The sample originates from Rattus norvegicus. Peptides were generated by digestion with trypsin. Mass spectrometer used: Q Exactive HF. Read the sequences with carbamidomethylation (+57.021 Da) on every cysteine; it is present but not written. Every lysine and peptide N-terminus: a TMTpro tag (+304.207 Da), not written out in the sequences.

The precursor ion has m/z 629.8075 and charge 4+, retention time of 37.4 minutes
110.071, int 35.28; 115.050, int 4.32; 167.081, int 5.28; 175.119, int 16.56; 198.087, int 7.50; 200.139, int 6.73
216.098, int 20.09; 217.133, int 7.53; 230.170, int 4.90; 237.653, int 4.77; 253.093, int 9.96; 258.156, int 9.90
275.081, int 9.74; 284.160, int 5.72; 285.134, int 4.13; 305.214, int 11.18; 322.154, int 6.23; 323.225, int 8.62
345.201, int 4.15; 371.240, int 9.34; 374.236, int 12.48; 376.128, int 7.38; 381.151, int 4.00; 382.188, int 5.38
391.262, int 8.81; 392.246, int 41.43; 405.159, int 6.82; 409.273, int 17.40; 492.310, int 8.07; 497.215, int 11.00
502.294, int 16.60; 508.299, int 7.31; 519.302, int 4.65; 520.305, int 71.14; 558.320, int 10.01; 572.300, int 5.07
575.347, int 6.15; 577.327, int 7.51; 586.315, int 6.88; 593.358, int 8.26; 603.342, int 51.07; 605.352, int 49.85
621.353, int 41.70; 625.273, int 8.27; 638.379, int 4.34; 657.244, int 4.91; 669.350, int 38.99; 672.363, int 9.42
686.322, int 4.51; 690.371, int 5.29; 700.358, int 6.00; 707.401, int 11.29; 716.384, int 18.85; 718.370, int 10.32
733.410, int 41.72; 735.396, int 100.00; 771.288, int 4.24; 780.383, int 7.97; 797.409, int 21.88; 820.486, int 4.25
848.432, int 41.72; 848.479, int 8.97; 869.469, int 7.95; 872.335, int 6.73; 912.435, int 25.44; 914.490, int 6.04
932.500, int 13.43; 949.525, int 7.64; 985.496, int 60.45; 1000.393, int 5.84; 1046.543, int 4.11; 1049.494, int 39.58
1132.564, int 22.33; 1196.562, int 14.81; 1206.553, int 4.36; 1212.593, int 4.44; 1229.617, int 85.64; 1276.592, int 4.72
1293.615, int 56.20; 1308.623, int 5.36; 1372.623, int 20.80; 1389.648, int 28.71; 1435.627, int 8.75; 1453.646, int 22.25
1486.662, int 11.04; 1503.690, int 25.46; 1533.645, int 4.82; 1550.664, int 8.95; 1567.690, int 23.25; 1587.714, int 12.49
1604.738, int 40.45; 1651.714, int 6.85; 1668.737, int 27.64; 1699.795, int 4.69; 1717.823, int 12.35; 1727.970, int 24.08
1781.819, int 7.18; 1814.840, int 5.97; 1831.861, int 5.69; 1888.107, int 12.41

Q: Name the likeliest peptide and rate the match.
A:
1. SQTNLTNCPFHDQPHLM(ox)R	almost certain

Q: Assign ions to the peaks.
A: 110.07 immonium H | 175.12 y1 | 198.09 int(TN-H2O) | 216.10 int(TN) | 253.09 int(HD) | 258.16 y2-CH4SO | 275.08 int(NC) | 285.13 int(FH) | 305.21 cleaved tag | 322.15 y2 | 371.24 y3-CH4SO | 376.13 int(TNC) | 381.15 int(HDQ) | 382.19 int(PFH) | 392.25 b1 | 405.16 int(CPF) | 492.31 a2 | 497.22 int(PFHD) | 502.29 b2-H2O | 508.30 y4-CH4SO | 520.31 b2 | 572.30 y4 | 593.36 a3 | 603.34 b3-H2O | 605.35 y5-CH4SO | 621.35 b3 | 625.27 int(PFHDQ) | 669.35 y5 | 707.40 a4 | 718.37 b4-NH3 | 733.41 y6-CH4SO | 735.40 b4 | 780.38 y6-NH3 | 797.41 y6 | 820.49 a5 | 848.43 y7-CH4SO | 848.48 b5 | 912.44 y7 | 932.50 b6-NH3 | 949.53 b6 | 985.50 y8-CH4SO | 1046.54 b7-NH3 | 1049.49 y8 | 1132.56 y9-CH4SO | 1196.56 y9 | 1229.62 y10-CH4SO | 1276.59 y10-NH3 | 1293.62 y10 | 1389.65 y11-CH4SO | 1435.63 y11-H2O | 1453.65 y11 | 1503.69 y12-CH4SO | 1550.66 y12-NH3 | 1567.69 y12 | 1604.74 y13-CH4SO | 1651.71 y13-NH3 | 1668.74 y13 | 1717.82 y14-CH4SO | 1781.82 y14 | 1831.86 y15-CH4SO

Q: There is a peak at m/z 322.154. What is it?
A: The peak at m/z 322.154 is the ion y2, which here means the last 2 residues (MR), charge 1+.

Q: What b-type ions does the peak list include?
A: b1, b2, b3, b4, b5 and b6.

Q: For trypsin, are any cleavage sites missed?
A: No site was missed.

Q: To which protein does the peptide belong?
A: Cystatin-C (Cst3, P14841), residues 96 to 113.